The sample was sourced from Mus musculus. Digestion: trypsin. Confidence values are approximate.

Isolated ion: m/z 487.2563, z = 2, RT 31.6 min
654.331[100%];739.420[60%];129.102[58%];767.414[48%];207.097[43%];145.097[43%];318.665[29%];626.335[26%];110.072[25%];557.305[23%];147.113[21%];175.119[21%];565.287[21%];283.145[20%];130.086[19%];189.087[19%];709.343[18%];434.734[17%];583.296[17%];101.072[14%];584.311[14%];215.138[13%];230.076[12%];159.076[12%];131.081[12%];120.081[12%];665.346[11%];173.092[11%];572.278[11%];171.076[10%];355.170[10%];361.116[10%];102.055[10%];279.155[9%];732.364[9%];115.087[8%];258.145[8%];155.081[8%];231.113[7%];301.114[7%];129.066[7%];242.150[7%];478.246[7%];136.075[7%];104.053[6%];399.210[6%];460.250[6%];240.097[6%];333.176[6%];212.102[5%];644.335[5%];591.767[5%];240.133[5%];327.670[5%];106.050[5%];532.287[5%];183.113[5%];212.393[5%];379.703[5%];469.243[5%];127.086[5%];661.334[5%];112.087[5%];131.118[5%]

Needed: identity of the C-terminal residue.
Serine, written S.

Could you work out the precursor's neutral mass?
Take the m/z, subtract 1.00728, multiply what remains by 2, and you get 972.498 Da.

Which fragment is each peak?
ion	m/z
y1 +S	106.05
y2 +T	207.10
y5 +SAI	478.25
b5	399.21
b7 +PS	583.30
b8 +A	654.33
b8++	327.67
b9 +I	767.41
b10++ +T	434.73
y2-H2O	189.09
b7-H2O	565.29
b7-H2O++	283.15
b8-H2O++	318.67
a8	626.34
a9	739.42
imm R-NH3	112.09

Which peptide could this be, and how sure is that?
RGGAGPSAITS
Estimated confidence: high, 99%

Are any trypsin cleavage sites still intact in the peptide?
Total missed: 1 (after R1).

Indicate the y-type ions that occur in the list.
y1, y2 and y5.

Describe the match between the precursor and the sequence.
Error -0.8 ppm vs. calculated m/z 487.2567.